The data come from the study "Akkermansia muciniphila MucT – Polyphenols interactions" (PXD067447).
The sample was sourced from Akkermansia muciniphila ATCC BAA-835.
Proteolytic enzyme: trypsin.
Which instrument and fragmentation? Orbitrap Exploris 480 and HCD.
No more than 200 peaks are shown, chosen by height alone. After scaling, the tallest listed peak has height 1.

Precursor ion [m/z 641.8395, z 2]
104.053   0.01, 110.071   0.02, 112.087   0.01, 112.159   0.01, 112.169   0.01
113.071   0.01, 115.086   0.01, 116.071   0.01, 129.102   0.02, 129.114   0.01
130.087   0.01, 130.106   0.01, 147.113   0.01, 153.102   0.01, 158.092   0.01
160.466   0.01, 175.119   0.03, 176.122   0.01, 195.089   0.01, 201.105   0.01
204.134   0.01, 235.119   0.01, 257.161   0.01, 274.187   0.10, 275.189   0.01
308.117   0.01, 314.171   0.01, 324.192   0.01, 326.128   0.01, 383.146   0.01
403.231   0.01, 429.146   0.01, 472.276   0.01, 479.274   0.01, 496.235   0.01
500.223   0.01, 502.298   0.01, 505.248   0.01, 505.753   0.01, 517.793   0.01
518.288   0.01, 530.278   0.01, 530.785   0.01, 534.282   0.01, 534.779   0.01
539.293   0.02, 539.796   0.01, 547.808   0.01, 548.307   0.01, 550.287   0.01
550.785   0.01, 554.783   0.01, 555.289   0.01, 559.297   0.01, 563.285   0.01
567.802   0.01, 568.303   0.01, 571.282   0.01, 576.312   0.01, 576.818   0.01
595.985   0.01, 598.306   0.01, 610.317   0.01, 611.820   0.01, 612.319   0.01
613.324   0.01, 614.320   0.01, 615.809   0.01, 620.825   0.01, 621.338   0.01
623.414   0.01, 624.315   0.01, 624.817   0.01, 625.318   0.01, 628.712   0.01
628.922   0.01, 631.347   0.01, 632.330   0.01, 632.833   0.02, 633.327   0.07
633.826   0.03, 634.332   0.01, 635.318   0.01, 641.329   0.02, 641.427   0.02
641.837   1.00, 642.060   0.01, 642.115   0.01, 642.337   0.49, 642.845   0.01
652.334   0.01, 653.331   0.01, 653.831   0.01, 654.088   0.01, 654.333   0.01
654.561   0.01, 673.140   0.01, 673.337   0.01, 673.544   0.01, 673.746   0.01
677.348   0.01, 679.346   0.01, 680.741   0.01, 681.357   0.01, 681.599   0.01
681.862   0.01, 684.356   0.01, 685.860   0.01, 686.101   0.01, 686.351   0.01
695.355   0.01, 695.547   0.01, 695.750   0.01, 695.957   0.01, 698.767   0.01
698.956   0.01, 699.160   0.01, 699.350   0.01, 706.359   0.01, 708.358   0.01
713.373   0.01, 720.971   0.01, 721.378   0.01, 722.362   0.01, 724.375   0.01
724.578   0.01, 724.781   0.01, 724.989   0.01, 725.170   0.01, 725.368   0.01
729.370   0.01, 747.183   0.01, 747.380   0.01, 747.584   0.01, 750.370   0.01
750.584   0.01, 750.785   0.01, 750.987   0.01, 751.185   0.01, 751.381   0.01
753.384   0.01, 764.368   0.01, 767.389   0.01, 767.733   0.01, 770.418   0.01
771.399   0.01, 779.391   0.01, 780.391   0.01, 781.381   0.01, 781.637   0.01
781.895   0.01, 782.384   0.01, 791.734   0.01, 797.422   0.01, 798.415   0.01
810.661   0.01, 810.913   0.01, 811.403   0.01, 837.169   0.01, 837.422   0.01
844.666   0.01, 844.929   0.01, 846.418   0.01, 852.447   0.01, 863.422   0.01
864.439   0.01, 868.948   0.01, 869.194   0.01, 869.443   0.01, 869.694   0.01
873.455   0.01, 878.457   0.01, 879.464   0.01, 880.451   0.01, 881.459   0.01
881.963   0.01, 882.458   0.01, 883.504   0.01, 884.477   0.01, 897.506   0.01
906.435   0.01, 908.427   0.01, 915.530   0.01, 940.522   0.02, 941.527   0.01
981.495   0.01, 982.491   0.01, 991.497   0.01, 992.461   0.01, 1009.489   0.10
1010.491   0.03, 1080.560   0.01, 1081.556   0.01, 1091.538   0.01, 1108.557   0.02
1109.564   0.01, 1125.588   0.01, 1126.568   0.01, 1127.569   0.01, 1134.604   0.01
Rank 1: MGHGLREVEVR
Reliability: 99%
Other possibilities: none found
Elemental formula: C53H91N19O16S | Calculated mass: 1281.6612 Da | Source protein: Small ribosomal subunit protein uS11 (rpsK, B2UNG4) | Position in protein: 129-139 | Protein's organism: Akkermansia muciniphila | Precursor neutral mass: 1281.664 Da
Peak labels:
104.053 → imm(M)
110.071 → imm(H)
112.087 → imm(R-17)
129.114 → imm(R)
158.092 → y1-17
175.119 → y1
176.122 → y1 isotope
195.089 → internal-GH
257.161 → y2-17
274.187 → y2
275.189 → y2 isotope
308.117 → b3-18
326.128 → b3
383.146 → b4
403.231 → y3
479.274 → y8^2+
496.235 → b5
502.298 → y4
505.248 → b9^2+
505.753 → b9^2+ isotope
539.293 → y9-17^2+
539.796 → y9-17^2+ isotope
547.808 → y9^2+
548.307 → y9^2+ isotope
554.783 → b10^2+
555.289 → b10^2+ isotope
567.802 → y10-17^2+
568.303 → y10-17^2+ isotope
631.347 → y5
632.833 → parent-18^2+
633.327 → parent-17^2+
633.826 → parent-17^2+ isotope
634.332 → parent-17^2+ 2nd isotope
641.837 → parent^2+
642.337 → parent^2+ isotope
642.845 → parent^2+ 2nd isotope
652.334 → b6
753.384 → a7
770.418 → y6-17
781.381 → b7
782.384 → b7 isotope
852.447 → a8
863.422 → b8-17
880.451 → b8
883.504 → y7-17
940.522 → y8-17
941.527 → y8-17 isotope
981.495 → a9
982.491 → a9 isotope
992.461 → b9-17
1009.489 → b9
1010.491 → b9 isotope
1080.560 → a10
1081.556 → a10 isotope
1091.538 → b10-17
1108.557 → b10
1109.564 → b10 isotope
1134.604 → y10-17